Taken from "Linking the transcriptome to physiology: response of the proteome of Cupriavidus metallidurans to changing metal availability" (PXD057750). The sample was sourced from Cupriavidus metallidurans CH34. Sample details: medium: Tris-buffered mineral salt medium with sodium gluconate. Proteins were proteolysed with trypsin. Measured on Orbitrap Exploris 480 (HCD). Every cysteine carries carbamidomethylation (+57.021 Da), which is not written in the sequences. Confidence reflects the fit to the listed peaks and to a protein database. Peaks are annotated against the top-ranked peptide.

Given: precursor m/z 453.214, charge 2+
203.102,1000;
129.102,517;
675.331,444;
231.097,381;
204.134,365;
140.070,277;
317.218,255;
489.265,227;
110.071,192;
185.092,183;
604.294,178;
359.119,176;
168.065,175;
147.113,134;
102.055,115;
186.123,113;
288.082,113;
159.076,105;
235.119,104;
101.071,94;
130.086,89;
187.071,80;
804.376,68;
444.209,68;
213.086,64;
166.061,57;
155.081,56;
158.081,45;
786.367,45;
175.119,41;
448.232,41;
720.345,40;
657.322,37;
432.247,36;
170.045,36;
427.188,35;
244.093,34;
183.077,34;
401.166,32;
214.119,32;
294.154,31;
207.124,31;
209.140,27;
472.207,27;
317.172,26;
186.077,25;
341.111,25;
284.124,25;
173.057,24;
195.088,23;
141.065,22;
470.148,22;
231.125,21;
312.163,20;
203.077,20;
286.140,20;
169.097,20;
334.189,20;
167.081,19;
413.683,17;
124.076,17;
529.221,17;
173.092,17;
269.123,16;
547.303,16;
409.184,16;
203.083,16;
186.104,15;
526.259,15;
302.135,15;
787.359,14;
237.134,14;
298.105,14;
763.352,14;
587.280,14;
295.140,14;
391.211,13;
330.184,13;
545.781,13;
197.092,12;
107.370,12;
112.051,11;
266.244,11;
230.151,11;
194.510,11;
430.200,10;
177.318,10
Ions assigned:
102.055: Imm-E
129.102: y1-H2O
130.086: y1-NH3
147.113: y1
159.076: int. AD-CO
173.057: int. DG
186.123: y2-H2O
187.071: int. AD
203.102: a2
204.134: y2
213.086: b2-H2O
231.097: b2
244.093: int. ADG
284.124: b3-H2O
286.140: int. GDL
288.082: int. DGD
302.135: b3
317.218: y3
359.119: int. ADGD
401.166: int. DGDL
432.247: y4
444.209: prec-H2O 2+
489.265: y5
604.294: y6
657.322: y7-H2O
675.331: y7
786.367: y8-H2O
804.376: y8
Proposed peptides: {"TEADGDLGK": "very high"}
PTMs: none
Molecular formula: C36H60N10O17
Calculated mass: 904.4138 Da
Backbone bonds with an ion: 8 of 8
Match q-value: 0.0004
Protein match: Elongation factor Ts (tsf, Q1LNF7)
Protein positions: 28-36
Observed mass: 904.413 Da
Cleavage: one end was not made by the enzyme
Stretches of unproven order: none